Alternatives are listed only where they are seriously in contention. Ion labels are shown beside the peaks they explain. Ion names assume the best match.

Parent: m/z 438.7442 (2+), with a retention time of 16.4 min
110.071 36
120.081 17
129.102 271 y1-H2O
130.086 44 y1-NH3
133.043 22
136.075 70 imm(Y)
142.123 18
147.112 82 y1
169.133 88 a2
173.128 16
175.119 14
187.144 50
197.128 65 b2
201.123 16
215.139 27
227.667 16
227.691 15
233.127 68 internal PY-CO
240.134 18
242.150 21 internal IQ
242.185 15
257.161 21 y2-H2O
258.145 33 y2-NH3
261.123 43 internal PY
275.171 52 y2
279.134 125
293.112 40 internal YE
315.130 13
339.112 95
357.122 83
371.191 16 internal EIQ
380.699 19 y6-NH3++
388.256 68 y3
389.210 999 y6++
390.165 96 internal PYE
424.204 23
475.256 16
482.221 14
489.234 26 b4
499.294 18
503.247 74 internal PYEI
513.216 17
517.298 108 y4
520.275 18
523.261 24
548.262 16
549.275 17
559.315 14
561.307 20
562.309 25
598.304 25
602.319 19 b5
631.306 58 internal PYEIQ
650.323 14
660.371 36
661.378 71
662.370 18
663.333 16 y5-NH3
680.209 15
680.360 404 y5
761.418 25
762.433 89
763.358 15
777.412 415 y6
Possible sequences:
* VPYEIQK | 99%
Precursor mass error: -1.6 ppm; Explained intensity: 74%; Bonds covered: 6 of 6; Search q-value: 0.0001

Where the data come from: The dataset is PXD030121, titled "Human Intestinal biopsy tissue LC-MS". Sample origin: Homo sapiens. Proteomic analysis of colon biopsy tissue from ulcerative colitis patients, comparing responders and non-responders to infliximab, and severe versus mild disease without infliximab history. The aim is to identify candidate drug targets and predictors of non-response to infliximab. Conditions of this sample: material: colon biopsy tissue; clinical group: severe ulcerative colitis; treatment: none (no infliximab history). The enzyme used for digestion was trypsin. Instrument: Orbitrap Exploris 480 (fragmentation by HCD).